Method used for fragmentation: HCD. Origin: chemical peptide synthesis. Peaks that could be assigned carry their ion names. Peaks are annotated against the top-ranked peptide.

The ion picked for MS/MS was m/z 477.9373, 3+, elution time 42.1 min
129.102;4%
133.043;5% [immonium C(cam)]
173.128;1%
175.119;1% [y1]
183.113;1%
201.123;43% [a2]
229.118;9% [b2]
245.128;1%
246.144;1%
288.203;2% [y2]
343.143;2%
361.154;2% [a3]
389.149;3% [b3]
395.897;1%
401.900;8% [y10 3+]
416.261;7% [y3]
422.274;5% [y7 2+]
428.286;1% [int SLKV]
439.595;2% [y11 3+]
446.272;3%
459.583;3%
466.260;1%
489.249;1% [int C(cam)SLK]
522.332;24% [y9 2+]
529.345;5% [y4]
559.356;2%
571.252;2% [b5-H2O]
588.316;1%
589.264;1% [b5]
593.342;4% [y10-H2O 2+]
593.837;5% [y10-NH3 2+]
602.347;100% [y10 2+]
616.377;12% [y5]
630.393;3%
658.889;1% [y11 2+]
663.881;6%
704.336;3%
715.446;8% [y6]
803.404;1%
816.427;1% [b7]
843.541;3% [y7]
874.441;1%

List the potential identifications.
1. DLC(cam)SLKVSLQLR | very high, 99%